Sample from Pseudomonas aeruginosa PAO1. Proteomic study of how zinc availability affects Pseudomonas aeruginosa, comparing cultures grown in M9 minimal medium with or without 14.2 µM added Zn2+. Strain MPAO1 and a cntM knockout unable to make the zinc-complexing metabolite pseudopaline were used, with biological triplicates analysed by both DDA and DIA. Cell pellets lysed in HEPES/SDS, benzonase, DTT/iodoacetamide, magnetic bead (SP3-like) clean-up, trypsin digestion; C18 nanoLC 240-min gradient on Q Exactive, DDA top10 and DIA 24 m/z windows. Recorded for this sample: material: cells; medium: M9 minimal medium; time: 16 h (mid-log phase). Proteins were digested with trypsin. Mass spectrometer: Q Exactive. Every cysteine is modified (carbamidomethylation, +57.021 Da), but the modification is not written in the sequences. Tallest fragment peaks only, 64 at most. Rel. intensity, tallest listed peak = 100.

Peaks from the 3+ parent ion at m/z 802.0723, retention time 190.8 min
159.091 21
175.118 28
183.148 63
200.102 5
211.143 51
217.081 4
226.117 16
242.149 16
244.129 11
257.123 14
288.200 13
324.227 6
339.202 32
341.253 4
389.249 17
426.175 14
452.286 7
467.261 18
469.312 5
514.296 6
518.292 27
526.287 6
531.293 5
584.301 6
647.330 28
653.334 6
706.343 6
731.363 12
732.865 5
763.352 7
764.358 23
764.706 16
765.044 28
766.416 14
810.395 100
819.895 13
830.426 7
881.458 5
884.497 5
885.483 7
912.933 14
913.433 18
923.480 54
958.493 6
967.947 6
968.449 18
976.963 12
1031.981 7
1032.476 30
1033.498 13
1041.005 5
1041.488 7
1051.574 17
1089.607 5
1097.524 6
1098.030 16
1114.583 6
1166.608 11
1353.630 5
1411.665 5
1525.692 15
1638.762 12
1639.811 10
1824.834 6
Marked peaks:
y_1+ +R	175.118
y_2+ +L	288.200
y_3+ +T	389.249
y_4+ +E	518.292
y_5+ +E	647.330
y_6+ +Y	810.395
y_7+ +L	923.480
y_8+ +K	1051.574
y_8++	526.287
y_9+ +D	1166.608
y_12+ +DED	1525.692
y_12++	763.352
y_13+ +L	1638.762
y_13++	819.895
y_14+ +W	1824.834
y_14++	912.933
y_15++ +Q	976.963
y_16++ +Q	1041.005
y_17++ +I	1097.524
b_2+ +LP	211.143
b_3+ +I	324.227
b_4+ +Q	452.286
b_6+ +QW	766.416
b_11+	1353.630
y_15-H2O++	967.947
y_15-NH3++	968.449
y_16-H2O++	1031.981
y_16-NH3++	1032.476
a_2+	183.148
int IQ	242.149
int DK	244.129
int QQ	257.123
int PIQ	339.202
int PIQQ	467.261
int PIQQW	653.334
imm W	159.091
y_14++ isotope	913.433
Proposed peptides:
  LPIQQWLDEDDKLYEETLR 0.99
PTMs: none; Explained intensity: 75%; Source protein: Protein translocase subunit SecA (secA, Q9LCT3); Residues: 718-736; Species: Pseudomonas aeruginosa; Precursor neutral mass: 2403.195 Da